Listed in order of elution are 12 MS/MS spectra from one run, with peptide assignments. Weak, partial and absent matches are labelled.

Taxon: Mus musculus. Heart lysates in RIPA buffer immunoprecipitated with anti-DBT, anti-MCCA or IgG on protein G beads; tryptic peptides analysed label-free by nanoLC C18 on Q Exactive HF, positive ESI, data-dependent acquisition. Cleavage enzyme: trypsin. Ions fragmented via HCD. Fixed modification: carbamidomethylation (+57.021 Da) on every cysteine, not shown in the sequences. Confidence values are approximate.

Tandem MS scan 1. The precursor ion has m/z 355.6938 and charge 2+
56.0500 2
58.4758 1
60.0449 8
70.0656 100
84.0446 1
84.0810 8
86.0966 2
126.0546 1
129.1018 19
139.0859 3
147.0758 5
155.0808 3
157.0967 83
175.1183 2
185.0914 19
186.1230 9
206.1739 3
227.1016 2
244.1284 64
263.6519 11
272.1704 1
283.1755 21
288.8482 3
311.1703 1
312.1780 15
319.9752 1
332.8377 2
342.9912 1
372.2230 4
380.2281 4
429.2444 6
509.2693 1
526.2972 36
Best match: unassigned
Precursor neutral mass: 709.373 Da

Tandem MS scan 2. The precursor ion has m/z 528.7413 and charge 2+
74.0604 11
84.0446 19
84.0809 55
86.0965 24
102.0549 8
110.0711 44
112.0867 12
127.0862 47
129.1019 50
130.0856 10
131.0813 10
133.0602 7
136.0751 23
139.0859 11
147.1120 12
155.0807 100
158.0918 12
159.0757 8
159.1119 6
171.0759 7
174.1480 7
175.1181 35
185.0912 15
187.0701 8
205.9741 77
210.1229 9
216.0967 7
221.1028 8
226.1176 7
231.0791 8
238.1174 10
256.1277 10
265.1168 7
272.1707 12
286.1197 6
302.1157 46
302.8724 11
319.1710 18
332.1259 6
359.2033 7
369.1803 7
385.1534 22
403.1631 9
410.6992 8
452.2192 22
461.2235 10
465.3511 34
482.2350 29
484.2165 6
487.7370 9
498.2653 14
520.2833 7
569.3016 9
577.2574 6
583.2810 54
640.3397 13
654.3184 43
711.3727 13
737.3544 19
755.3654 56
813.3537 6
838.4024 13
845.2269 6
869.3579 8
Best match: (+26)-AGM(ox)TATYGSR
Estimated confidence: probable, 90%
Not ruled out: nothing close
Modified residues: an acetaldehyde adduct on the N-terminus and oxidation on M3
Theoretical neutral mass: 1055.4706 Da
Matched intensity: 47%
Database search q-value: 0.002
Precursor neutral mass: 1055.468 Da
Identified fragments:
74.0604 11 Imm-T
84.0446 19 unassigned
84.0809 55 unassigned
86.0965 24 unassigned
102.0549 8 unassigned
110.0711 44 unassigned
112.0867 12 Imm-R-NH3
127.0862 47 a2
129.1019 50 unassigned
130.0856 10 unassigned
131.0813 10 unassigned
133.0602 7 unassigned
136.0751 23 Imm-Y
139.0859 11 unassigned
147.1120 12 unassigned
155.0807 100 b2
158.0918 12 y1-NH3
159.0757 8 unassigned
159.1119 6 unassigned
171.0759 7 unassigned
174.1480 7 unassigned
175.1181 35 y1
185.0912 15 unassigned
187.0701 8 unassigned
205.9741 77 unassigned
210.1229 9 unassigned
216.0967 7 unassigned
221.1028 8 unassigned
226.1176 7 unassigned
231.0791 8 unassigned
238.1174 10 b3-CH4SO
256.1277 10 unassigned
265.1168 7 internal TY
272.1707 12 unassigned
286.1197 6 unassigned
302.1157 46 b3
302.8724 11 unassigned
319.1710 18 y3
332.1259 6 unassigned
359.2033 7 unassigned
369.1803 7 y7-H2O²⁺
385.1534 22 b4-H2O
403.1631 9 b4
410.6992 8 unassigned
452.2192 22 unassigned
461.2235 10 unassigned
465.3511 34 unassigned
482.2350 29 y4
484.2165 6 unassigned
487.7370 9 unassigned
498.2653 14 unassigned
520.2833 7 unassigned
569.3016 9 unassigned
577.2574 6 unassigned
583.2810 54 y5
640.3397 13 unassigned
654.3184 43 y6
711.3727 13 unassigned
737.3544 19 y7-H2O
755.3654 56 y7
813.3537 6 unassigned
838.4024 13 y8-CH4SO
845.2269 6 unassigned
869.3579 8 unassigned

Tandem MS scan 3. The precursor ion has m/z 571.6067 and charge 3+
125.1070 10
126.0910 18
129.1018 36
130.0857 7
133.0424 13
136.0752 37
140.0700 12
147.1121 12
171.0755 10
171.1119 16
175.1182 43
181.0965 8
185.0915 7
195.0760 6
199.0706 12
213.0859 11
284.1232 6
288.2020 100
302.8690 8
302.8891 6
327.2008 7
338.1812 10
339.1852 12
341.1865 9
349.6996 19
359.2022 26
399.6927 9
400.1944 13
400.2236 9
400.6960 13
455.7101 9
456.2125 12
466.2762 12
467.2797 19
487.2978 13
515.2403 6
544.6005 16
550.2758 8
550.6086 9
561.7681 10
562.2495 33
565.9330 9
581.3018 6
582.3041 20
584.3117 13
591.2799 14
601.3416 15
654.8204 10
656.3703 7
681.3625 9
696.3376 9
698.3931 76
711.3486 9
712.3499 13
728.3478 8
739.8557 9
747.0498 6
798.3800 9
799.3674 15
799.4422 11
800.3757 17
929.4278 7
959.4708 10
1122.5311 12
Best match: (ac)-KSM(ox)SVYCTPNKPSR
Estimated confidence: probable, 85%
Not ruled out: nothing close
Modified residues: acetylation on the N-terminus and oxidation on M3
Theoretical neutral mass: 1711.8022 Da
Matched intensity: 40%
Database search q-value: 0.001
Precursor neutral mass: 1711.798 Da
Identified fragments:
125.1070 10 unassigned
126.0910 18 unassigned
129.1018 36 unassigned
130.0857 7 unassigned
133.0424 13 Imm-C(cam)
136.0752 37 Imm-Y
140.0700 12 unassigned
147.1121 12 unassigned
171.0755 10 unassigned
171.1119 16 b1
175.1182 43 y1
181.0965 8 unassigned
185.0915 7 unassigned
195.0760 6 unassigned
199.0706 12 unassigned
213.0859 11 unassigned
284.1232 6 unassigned
288.2020 100 unassigned
302.8690 8 unassigned
302.8891 6 unassigned
327.2008 7 unassigned
338.1812 10 unassigned
339.1852 12 unassigned
341.1865 9 unassigned
349.6996 19 y6²⁺
359.2022 26 y3
399.6927 9 unassigned
400.1944 13 unassigned
400.2236 9 y7²⁺
400.6960 13 unassigned
455.7101 9 unassigned
456.2125 12 unassigned
466.2762 12 unassigned
467.2797 19 unassigned
487.2978 13 y4
515.2403 6 unassigned
544.6005 16 unassigned
550.2758 8 precursor-CH4SO³⁺
550.6086 9 precursor-CH4SO³⁺ M+1
561.7681 10 y9²⁺
562.2495 33 unassigned
565.9330 9 precursor-NH3³⁺
581.3018 6 unassigned
582.3041 20 unassigned
584.3117 13 y5-NH3
591.2799 14 b5
601.3416 15 y5
654.8204 10 y11²⁺
656.3703 7 unassigned
681.3625 9 y6-NH3
696.3376 9 unassigned
698.3931 76 y6
711.3486 9 unassigned
712.3499 13 unassigned
728.3478 8 unassigned
739.8557 9 unassigned
747.0498 6 unassigned
798.3800 9 unassigned
799.3674 15 unassigned
799.4422 11 y7
800.3757 17 unassigned
929.4278 7 unassigned
959.4708 10 y8
1122.5311 12 y9

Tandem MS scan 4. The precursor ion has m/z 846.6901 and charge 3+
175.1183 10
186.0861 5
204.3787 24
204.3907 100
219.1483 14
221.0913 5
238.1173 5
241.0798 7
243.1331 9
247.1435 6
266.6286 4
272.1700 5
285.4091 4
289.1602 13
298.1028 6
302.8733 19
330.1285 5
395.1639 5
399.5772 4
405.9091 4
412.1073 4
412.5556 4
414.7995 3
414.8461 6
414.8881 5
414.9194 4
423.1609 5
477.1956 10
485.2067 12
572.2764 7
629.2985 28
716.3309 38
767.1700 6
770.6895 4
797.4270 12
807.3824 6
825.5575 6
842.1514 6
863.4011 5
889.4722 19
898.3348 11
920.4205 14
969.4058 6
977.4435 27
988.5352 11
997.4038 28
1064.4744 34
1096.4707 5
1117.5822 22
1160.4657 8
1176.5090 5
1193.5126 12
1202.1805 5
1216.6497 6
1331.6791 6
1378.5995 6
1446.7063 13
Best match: (ac)-QDHPSSM(ox)GVYGQESGGFSGPGENR
Estimated confidence: probable, 85%
Not ruled out: nothing close
Modified residues: acetylation on the N-terminus and oxidation on M7
Theoretical neutral mass: 2537.0513 Da
Matched intensity: 40%
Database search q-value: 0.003
Precursor neutral mass: 2537.048 Da
Identified fragments:
175.1183 10 y1
186.0861 5 unassigned
204.3787 24 unassigned
204.3907 100 unassigned
219.1483 14 unassigned
221.0913 5 unassigned
238.1173 5 y4²⁺
241.0798 7 unassigned
243.1331 9 unassigned
247.1435 6 unassigned
266.6286 4 unassigned
272.1700 5 unassigned
285.4091 4 unassigned
289.1602 13 y2
298.1028 6 unassigned
302.8733 19 unassigned
330.1285 5 unassigned
395.1639 5 a3
399.5772 4 unassigned
405.9091 4 unassigned
412.1073 4 unassigned
412.5556 4 unassigned
414.7995 3 unassigned
414.8461 6 unassigned
414.8881 5 unassigned
414.9194 4 unassigned
423.1609 5 b3
477.1956 10 unassigned
485.2067 12 unassigned
572.2764 7 y5
629.2985 28 y6
716.3309 38 y7
767.1700 6 unassigned
770.6895 4 unassigned
797.4270 12 unassigned
807.3824 6 unassigned
825.5575 6 unassigned
842.1514 6 unassigned
863.4011 5 y8
889.4722 19 unassigned
898.3348 11 b8
920.4205 14 y9
969.4058 6 a9
977.4435 27 y10
988.5352 11 unassigned
997.4038 28 b9
1064.4744 34 y11
1096.4707 5 b10-CH4SO
1117.5822 22 unassigned
1160.4657 8 b10
1176.5090 5 unassigned
1193.5126 12 y12
1202.1805 5 unassigned
1216.6497 6 unassigned
1331.6791 6 unassigned
1378.5995 6 y14
1446.7063 13 unassigned

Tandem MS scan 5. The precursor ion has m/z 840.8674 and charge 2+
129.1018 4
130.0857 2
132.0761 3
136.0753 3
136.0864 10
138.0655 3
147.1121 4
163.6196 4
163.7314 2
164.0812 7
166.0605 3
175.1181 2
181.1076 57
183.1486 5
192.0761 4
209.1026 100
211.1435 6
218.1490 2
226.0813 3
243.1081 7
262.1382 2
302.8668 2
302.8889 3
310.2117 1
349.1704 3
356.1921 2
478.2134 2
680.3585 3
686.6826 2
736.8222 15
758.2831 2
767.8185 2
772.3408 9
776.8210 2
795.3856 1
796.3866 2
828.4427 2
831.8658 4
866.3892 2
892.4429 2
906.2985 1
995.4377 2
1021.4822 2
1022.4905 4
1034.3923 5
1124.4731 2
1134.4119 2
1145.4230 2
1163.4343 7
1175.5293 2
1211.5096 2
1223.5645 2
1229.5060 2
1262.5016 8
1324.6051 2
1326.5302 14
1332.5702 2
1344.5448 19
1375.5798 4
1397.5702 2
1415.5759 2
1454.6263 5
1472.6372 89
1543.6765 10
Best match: HAPLVEFEEEESDK with a sodium ion in place of a proton (+21.982 Da) (unlocalised)
Estimated confidence: probable, 90%
Not ruled out: nothing close
Precursor neutral mass: 1679.720 Da
Identified fragments:
129.1018 4 y1-H2O
130.0857 2 y1-NH3
132.0761 3 unassigned
136.0753 3 unassigned
136.0864 10 unassigned
138.0655 3 unassigned
147.1121 4 y1
163.6196 4 unassigned
163.7314 2 unassigned
164.0812 7 unassigned
166.0605 3 unassigned
175.1181 2 unassigned
181.1076 57 a2
183.1486 5 internal PL-CO
192.0761 4 unassigned
209.1026 100 b2
211.1435 6 internal PL
218.1490 2 unassigned
226.0813 3 unassigned
243.1081 7 unassigned
262.1382 2 y2
302.8668 2 unassigned
302.8889 3 unassigned
310.2117 1 internal PLV
349.1704 3 y3
356.1921 2 unassigned
478.2134 2 y4
680.3585 3 unassigned
686.6826 2 unassigned
736.8222 15 y12²⁺
758.2831 2 y6
767.8185 2 b13²⁺
772.3408 9 y13²⁺
776.8210 2 unassigned
795.3856 1 unassigned
796.3866 2 unassigned
828.4427 2 unassigned
831.8658 4 precursor-H2O²⁺
866.3892 2 unassigned
892.4429 2 unassigned
906.2985 1 unassigned
995.4377 2 unassigned
1021.4822 2 unassigned
1022.4905 4 unassigned
1034.3923 5 y8
1124.4731 2 unassigned
1134.4119 2 unassigned
1145.4230 2 y9-H2O
1163.4343 7 y9
1175.5293 2 unassigned
1211.5096 2 unassigned
1223.5645 2 unassigned
1229.5060 2 unassigned
1262.5016 8 y10
1324.6051 2 unassigned
1326.5302 14 unassigned
1332.5702 2 b11
1344.5448 19 unassigned
1375.5798 4 y11
1397.5702 2 unassigned
1415.5759 2 unassigned
1454.6263 5 y12-H2O
1472.6372 89 y12
1543.6765 10 y13

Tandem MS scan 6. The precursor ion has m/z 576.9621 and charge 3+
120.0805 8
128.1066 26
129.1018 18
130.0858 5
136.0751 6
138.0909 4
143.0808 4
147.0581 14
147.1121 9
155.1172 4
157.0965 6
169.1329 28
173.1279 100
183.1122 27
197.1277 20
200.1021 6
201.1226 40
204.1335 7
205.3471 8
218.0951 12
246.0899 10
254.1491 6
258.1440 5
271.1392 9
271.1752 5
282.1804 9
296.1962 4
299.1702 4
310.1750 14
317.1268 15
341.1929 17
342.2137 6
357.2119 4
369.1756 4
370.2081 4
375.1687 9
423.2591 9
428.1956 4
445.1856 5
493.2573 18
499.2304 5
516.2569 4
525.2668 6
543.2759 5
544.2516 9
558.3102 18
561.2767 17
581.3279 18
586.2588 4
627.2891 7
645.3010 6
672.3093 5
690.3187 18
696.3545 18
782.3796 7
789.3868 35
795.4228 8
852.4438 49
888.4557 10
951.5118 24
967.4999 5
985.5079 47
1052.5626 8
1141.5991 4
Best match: no reliable match
Precursor neutral mass: 1727.864 Da

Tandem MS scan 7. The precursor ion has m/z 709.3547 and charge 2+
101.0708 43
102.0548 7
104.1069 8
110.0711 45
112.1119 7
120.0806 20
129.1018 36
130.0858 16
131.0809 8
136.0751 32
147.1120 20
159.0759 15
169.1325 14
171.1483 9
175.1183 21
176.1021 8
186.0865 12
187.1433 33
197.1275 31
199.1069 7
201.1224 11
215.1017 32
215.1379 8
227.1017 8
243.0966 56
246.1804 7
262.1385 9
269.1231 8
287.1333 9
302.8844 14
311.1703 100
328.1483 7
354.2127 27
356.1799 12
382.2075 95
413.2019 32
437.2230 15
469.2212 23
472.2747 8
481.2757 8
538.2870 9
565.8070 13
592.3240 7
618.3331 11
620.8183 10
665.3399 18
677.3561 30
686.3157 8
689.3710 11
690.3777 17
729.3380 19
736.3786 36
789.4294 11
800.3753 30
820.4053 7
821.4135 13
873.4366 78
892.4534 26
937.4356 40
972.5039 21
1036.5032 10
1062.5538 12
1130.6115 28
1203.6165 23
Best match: (+26)-LGNAVHAMIM(ox)YR
Estimated confidence: favoured, 80%
Not ruled out: (+26)-LGNAVHAM(ox)IMYR (outside chance, 10%)
Positional isomers that this scan does not fully resolve.
Precursor neutral mass: 1416.695 Da
Identified fragments, assuming the first:
101.0708 43 unassigned
102.0548 7 unassigned
104.1069 8 unassigned
110.0711 45 Imm-H
112.1119 7 a1
120.0806 20 unassigned
129.1018 36 unassigned
130.0858 16 unassigned
131.0809 8 unassigned
136.0751 32 Imm-Y
147.1120 20 unassigned
159.0759 15 unassigned
169.1325 14 a2
171.1483 9 unassigned
175.1183 21 y1
176.1021 8 unassigned
186.0865 12 unassigned
187.1433 33 unassigned
197.1275 31 b2
199.1069 7 unassigned
201.1224 11 unassigned
215.1017 32 unassigned
215.1379 8 unassigned
227.1017 8 unassigned
243.0966 56 unassigned
246.1804 7 unassigned
262.1385 9 unassigned
269.1231 8 unassigned
287.1333 9 unassigned
302.8844 14 unassigned
311.1703 100 b3
328.1483 7 unassigned
354.2127 27 a4
356.1799 12 unassigned
382.2075 95 b4
413.2019 32 unassigned
437.2230 15 y7-CH4SO²⁺
469.2212 23 y7²⁺
472.2747 8 unassigned
481.2757 8 b5
538.2870 9 unassigned
565.8070 13 unassigned
592.3240 7 unassigned
618.3331 11 b6
620.8183 10 unassigned
665.3399 18 y5-CH4SO
677.3561 30 precursor-CH4SO²⁺
686.3157 8 unassigned
689.3710 11 b7
690.3777 17 unassigned
729.3380 19 y5
736.3786 36 y6-CH4SO
789.4294 11 unassigned
800.3753 30 y6
820.4053 7 b8
821.4135 13 unassigned
873.4366 78 y7-CH4SO
892.4534 26 unassigned
937.4356 40 y7
972.5039 21 y8-CH4SO
1036.5032 10 y8
1062.5538 12 unassigned
1130.6115 28 unassigned
1203.6165 23 unassigned

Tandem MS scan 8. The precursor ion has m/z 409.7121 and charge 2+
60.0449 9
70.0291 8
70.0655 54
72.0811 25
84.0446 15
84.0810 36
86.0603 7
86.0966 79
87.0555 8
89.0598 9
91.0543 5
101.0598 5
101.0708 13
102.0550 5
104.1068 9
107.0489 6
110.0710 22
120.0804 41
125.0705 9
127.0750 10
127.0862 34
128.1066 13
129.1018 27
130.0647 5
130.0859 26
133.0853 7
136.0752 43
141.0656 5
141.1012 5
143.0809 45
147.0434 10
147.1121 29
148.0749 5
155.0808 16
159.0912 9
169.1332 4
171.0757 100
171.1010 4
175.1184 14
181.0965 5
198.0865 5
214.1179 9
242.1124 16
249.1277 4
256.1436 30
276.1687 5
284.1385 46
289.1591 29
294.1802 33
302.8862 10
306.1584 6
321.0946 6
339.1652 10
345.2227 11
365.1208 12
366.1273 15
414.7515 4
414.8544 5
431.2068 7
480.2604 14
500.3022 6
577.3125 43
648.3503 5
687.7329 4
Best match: (+26)-SGAPWFK
Estimated confidence: probable, 85%
Not ruled out: nothing close
Modified residues: an acetaldehyde adduct on the N-terminus
Theoretical neutral mass: 817.4123 Da
Matched intensity: 56%
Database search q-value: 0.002
Precursor neutral mass: 817.410 Da
Identified fragments:
60.0449 9 Imm-S
70.0291 8 unassigned
70.0655 54 Imm-P
72.0811 25 unassigned
84.0446 15 unassigned
84.0810 36 Imm-K-NH3
86.0603 7 a1
86.0966 79 unassigned
87.0555 8 unassigned
89.0598 9 unassigned
91.0543 5 unassigned
101.0598 5 unassigned
101.0708 13 unassigned
102.0550 5 unassigned
104.1068 9 unassigned
107.0489 6 unassigned
110.0710 22 unassigned
120.0804 41 Imm-F
125.0705 9 unassigned
127.0750 10 unassigned
127.0862 34 unassigned
128.1066 13 unassigned
129.1018 27 y1-H2O
130.0647 5 unassigned
130.0859 26 y1-NH3
133.0853 7 unassigned
136.0752 43 unassigned
141.0656 5 unassigned
141.1012 5 unassigned
143.0809 45 a2
147.0434 10 unassigned
147.1121 29 y1
148.0749 5 unassigned
155.0808 16 unassigned
159.0912 9 Imm-W
169.1332 4 unassigned
171.0757 100 b2
171.1010 4 unassigned
175.1184 14 unassigned
181.0965 5 unassigned
198.0865 5 unassigned
214.1179 9 a3
242.1124 16 b3
249.1277 4 unassigned
256.1436 30 internal PW-CO
276.1687 5 y2-H2O
284.1385 46 internal PW
289.1591 29 y4²⁺
294.1802 33 y2
302.8862 10 unassigned
306.1584 6 unassigned
321.0946 6 unassigned
339.1652 10 b4
345.2227 11 unassigned
365.1208 12 unassigned
366.1273 15 unassigned
414.7515 4 unassigned
414.8544 5 unassigned
431.2068 7 internal PWF
480.2604 14 y3
500.3022 6 unassigned
577.3125 43 y4
648.3503 5 y5
687.7329 4 unassigned

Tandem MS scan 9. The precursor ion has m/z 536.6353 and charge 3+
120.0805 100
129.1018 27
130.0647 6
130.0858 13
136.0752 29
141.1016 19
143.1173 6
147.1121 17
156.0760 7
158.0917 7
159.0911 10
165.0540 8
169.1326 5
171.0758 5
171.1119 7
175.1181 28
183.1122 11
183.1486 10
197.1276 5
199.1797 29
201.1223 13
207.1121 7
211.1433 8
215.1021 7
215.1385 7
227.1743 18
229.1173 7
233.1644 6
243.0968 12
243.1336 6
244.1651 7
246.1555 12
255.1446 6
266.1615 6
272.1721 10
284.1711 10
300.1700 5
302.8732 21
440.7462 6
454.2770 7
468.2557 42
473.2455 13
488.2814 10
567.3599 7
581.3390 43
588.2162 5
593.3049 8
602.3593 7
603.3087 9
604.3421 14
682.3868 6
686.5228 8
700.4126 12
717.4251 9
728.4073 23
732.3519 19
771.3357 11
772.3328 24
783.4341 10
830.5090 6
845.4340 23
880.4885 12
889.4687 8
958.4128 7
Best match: (+26)-ARVDLFPTDIGLHK
Estimated confidence: favoured, 70%
Not ruled out: nothing close
Precursor neutral mass: 1606.884 Da
Identified fragments:
120.0805 100 Imm-F
129.1018 27 y1-H2O
130.0647 6 unassigned
130.0858 13 y1-NH3
136.0752 29 unassigned
141.1016 19 unassigned
143.1173 6 unassigned
147.1121 17 y1
156.0760 7 unassigned
158.0917 7 unassigned
159.0911 10 unassigned
165.0540 8 unassigned
169.1326 5 unassigned
171.0758 5 unassigned
171.1119 7 unassigned
175.1181 28 unassigned
183.1122 11 unassigned
183.1486 10 unassigned
197.1276 5 unassigned
199.1797 29 unassigned
201.1223 13 unassigned
207.1121 7 unassigned
211.1433 8 unassigned
215.1021 7 unassigned
215.1385 7 unassigned
227.1743 18 unassigned
229.1173 7 unassigned
233.1644 6 unassigned
243.0968 12 unassigned
243.1336 6 unassigned
244.1651 7 unassigned
246.1555 12 unassigned
255.1446 6 unassigned
266.1615 6 y2-H2O
272.1721 10 unassigned
284.1711 10 y2
300.1700 5 unassigned
302.8732 21 unassigned
440.7462 6 y8²⁺
454.2770 7 y4
468.2557 42 b4
473.2455 13 unassigned
488.2814 10 unassigned
567.3599 7 y5
581.3390 43 b5
588.2162 5 unassigned
593.3049 8 unassigned
602.3593 7 unassigned
603.3087 9 unassigned
604.3421 14 unassigned
682.3868 6 y6
686.5228 8 unassigned
700.4126 12 a6
717.4251 9 unassigned
728.4073 23 b6
732.3519 19 unassigned
771.3357 11 unassigned
772.3328 24 unassigned
783.4341 10 y7
830.5090 6 unassigned
845.4340 23 unassigned
880.4885 12 y8
889.4687 8 unassigned
958.4128 7 unassigned

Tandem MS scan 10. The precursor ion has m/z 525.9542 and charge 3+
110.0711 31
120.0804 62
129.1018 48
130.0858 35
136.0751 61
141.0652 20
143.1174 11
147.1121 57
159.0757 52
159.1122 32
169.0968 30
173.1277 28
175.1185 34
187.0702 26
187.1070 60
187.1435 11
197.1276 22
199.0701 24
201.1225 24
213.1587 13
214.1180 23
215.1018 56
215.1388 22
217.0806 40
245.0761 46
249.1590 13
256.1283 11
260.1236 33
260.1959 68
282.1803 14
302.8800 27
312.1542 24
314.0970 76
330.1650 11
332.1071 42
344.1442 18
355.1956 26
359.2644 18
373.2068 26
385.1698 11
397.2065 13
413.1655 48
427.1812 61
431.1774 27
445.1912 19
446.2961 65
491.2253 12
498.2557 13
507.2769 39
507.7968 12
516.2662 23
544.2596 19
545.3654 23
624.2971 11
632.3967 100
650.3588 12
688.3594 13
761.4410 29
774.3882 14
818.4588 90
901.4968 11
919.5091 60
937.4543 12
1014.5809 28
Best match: VDQ(deam)SILTGESVSVIK
Estimated confidence: secure, 99%
Not ruled out: nothing close
Modified residues: deamidation on Q3
Theoretical neutral mass: 1574.8403 Da
Matched intensity: 68%
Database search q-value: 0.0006
Precursor neutral mass: 1574.841 Da
Identified fragments:
110.0711 31 unassigned
120.0804 62 unassigned
129.1018 48 y1-H2O
130.0858 35 y1-NH3
136.0751 61 unassigned
141.0652 20 internal TG-H2O
143.1174 11 unassigned
147.1121 57 y1
159.0757 52 internal TG
159.1122 32 unassigned
169.0968 30 unassigned
173.1277 28 internal SI-CO
175.1185 34 unassigned
187.0702 26 internal GE
187.1070 60 a2
187.1435 11 unassigned
197.1276 22 unassigned
199.0701 24 internal Q(deam)S-H2O
201.1225 24 internal SI
213.1587 13 internal VI
214.1180 23 unassigned
215.1018 56 b2
215.1388 22 y4-NH3²⁺
217.0806 40 internal Q(deam)S
245.0761 46 internal DQ(deam)
249.1590 13 unassigned
256.1283 11 unassigned
260.1236 33 unassigned
260.1959 68 y2
282.1803 14 unassigned
302.8800 27 unassigned
312.1542 24 internal Q(deam)SI-H2O
314.0970 76 internal DQ(deam)S-H2O
330.1650 11 internal Q(deam)SI
332.1071 42 internal DQ(deam)S
344.1442 18 b3
355.1956 26 unassigned
359.2644 18 y3
373.2068 26 internal SVSV
385.1698 11 unassigned
397.2065 13 unassigned
413.1655 48 b4-H2O
427.1812 61 unassigned
431.1774 27 b4
445.1912 19 internal DQ(deam)SI
446.2961 65 y4
491.2253 12 unassigned
498.2557 13 unassigned
507.2769 39 unassigned
507.7968 12 y10-H2O²⁺
516.2662 23 a5
544.2596 19 b5
545.3654 23 y5
624.2971 11 unassigned
632.3967 100 y6
650.3588 12 unassigned
688.3594 13 unassigned
761.4410 29 y7
774.3882 14 unassigned
818.4588 90 y8
901.4968 11 y9-H2O
919.5091 60 y9
937.4543 12 unassigned
1014.5809 28 y10-H2O

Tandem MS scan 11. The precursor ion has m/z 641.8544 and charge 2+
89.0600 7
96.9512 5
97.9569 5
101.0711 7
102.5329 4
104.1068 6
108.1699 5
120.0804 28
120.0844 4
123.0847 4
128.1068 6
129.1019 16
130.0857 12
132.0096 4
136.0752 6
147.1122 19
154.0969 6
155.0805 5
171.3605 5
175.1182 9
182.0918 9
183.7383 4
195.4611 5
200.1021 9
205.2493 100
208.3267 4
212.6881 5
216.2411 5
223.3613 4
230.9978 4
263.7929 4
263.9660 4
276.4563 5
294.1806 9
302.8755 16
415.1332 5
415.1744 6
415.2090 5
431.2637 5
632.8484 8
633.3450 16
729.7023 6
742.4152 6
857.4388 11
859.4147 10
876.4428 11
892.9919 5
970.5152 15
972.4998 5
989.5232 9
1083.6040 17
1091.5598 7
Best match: QALLDIAELFK and a sodium ion in place of a proton (+21.982 Da), position not fixed by the fragments
Estimated confidence: probable, 90%
Not ruled out: nothing close
Precursor neutral mass: 1281.694 Da
Identified fragments:
89.0600 7 unassigned
96.9512 5 unassigned
97.9569 5 unassigned
101.0711 7 a1
102.5329 4 unassigned
104.1068 6 unassigned
108.1699 5 unassigned
120.0804 28 Imm-F
120.0844 4 unassigned
123.0847 4 unassigned
128.1068 6 unassigned
129.1019 16 y1-H2O
130.0857 12 y1-NH3
132.0096 4 unassigned
136.0752 6 unassigned
147.1122 19 y1
154.0969 6 unassigned
155.0805 5 unassigned
171.3605 5 unassigned
175.1182 9 unassigned
182.0918 9 b2-H2O
183.7383 4 unassigned
195.4611 5 unassigned
200.1021 9 b2
205.2493 100 unassigned
208.3267 4 unassigned
212.6881 5 unassigned
216.2411 5 unassigned
223.3613 4 unassigned
230.9978 4 unassigned
263.7929 4 unassigned
263.9660 4 unassigned
276.4563 5 unassigned
294.1806 9 y2
302.8755 16 unassigned
415.1332 5 unassigned
415.1744 6 unassigned
415.2090 5 unassigned
431.2637 5 unassigned
632.8484 8 precursor-H2O²⁺
633.3450 16 precursor-NH3²⁺
729.7023 6 unassigned
742.4152 6 y6
857.4388 11 y7
859.4147 10 b8-NH3
876.4428 11 b8
892.9919 5 unassigned
970.5152 15 y8
972.4998 5 b9-NH3
989.5232 9 b9
1083.6040 17 y9
1091.5598 7 unassigned

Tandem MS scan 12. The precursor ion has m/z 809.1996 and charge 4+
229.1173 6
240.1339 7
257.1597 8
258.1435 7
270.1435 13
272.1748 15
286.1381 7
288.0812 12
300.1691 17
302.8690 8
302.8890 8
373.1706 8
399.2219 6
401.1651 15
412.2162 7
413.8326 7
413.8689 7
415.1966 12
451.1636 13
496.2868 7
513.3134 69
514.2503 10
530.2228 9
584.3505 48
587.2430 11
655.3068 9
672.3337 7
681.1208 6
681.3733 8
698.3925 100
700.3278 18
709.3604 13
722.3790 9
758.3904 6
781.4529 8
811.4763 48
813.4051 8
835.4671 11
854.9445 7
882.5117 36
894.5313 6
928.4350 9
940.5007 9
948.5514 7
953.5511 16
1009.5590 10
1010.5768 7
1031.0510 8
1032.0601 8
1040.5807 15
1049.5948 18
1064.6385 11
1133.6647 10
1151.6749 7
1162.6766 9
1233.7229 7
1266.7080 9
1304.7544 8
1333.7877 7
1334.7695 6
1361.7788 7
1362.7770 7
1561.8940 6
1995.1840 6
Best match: LWDDGIIDPVDTRLVLGLSLSAALNAPIQR with an M+2 precursor
Estimated confidence: secure, 99%
Not ruled out: nothing close
Modified residues: none
Theoretical neutral mass: 3230.7663 Da
Matched intensity: 63%
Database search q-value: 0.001
Precursor neutral mass: 3232.769 Da (M+2 peak)
Identified fragments:
229.1173 6 internal ID
240.1339 7 internal GLS-H2O
257.1597 8 y4²⁺
258.1435 7 internal GLS
270.1435 13 unassigned
272.1748 15 a2
286.1381 7 internal DGI
288.0812 12 internal DDG
300.1691 17 b2
302.8690 8 unassigned
302.8890 8 unassigned
373.1706 8 unassigned
399.2219 6 internal DGII
401.1651 15 internal DDGI
412.2162 7 unassigned
413.8326 7 unassigned
413.8689 7 unassigned
415.1966 12 b3
451.1636 13 unassigned
496.2868 7 y4-NH3
513.3134 69 y4
514.2503 10 unassigned
530.2228 9 b4
584.3505 48 y5
587.2430 11 b5
655.3068 9 unassigned
672.3337 7 a6
681.1208 6 unassigned
681.3733 8 unassigned
698.3925 100 y6
700.3278 18 b6
709.3604 13 unassigned
722.3790 9 unassigned
758.3904 6 unassigned
781.4529 8 unassigned
811.4763 48 y7
813.4051 8 b7
835.4671 11 unassigned
854.9445 7 b15²⁺
882.5117 36 y8
894.5313 6 unassigned
928.4350 9 b8
940.5007 9 unassigned
948.5514 7 unassigned
953.5511 16 y9
1009.5590 10 unassigned
1010.5768 7 unassigned
1031.0510 8 b19-H2O²⁺
1032.0601 8 unassigned
1040.5807 15 y10
1049.5948 18 unassigned
1064.6385 11 unassigned
1133.6647 10 unassigned
1151.6749 7 unassigned
1162.6766 9 unassigned
1233.7229 7 unassigned
1266.7080 9 unassigned
1304.7544 8 unassigned
1333.7877 7 unassigned
1334.7695 6 unassigned
1361.7788 7 unassigned
1362.7770 7 unassigned
1561.8940 6 unassigned
1995.1840 6 unassigned